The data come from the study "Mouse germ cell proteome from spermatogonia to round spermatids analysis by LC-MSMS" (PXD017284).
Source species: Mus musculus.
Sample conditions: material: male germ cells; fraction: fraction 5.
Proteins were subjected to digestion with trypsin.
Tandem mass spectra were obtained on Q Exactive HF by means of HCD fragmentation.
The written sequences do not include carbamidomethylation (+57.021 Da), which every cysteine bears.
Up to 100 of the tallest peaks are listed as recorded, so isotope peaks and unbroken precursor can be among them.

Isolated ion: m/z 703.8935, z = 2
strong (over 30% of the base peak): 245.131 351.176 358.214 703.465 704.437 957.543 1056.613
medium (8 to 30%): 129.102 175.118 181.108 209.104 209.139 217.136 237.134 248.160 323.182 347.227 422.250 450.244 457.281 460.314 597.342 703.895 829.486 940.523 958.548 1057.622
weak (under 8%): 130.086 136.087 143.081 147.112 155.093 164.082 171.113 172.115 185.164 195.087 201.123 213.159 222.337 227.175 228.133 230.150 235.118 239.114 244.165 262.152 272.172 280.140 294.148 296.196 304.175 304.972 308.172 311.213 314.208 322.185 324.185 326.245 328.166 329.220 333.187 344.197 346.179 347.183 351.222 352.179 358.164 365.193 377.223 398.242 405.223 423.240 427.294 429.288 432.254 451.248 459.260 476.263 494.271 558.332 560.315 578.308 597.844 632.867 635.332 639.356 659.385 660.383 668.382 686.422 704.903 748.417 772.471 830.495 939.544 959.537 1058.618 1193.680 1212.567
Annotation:
mz,ion
175.118,y1
262.152,y2
333.187,y3
432.254,y4
560.315,y5
659.385,y6
772.471,y7
829.486,y8
957.543,y9
1056.613,y10
1193.680,y11
597.342,y11²⁺
632.867,y12²⁺
668.382,y13²⁺
143.081,b2
351.176,b4
450.244,b5
578.308,b6
635.332,b7
748.417,b8
939.544,y9-H2O
940.523,y9-NH3
323.182,a4
422.250,a5
703.895,parent²⁺
280.140,int. AAH
308.172,int. AHV
365.193,int. HVQ
398.242,int. VQGL
324.185,a4 isotope
352.179,b4 isotope
451.248,b5 isotope
597.844,y11²⁺ isotope
660.383,y6 isotope
830.495,y8 isotope
958.548,y9 isotope
1057.622,y10 isotope
1058.618,y10 2nd isotope
Likeliest peptide: AAAHVQGLVQVASR, near certain
Theoretical neutral mass: 1405.7790 Da
Share of listed intensity explained: 38%
Order taken from the database: none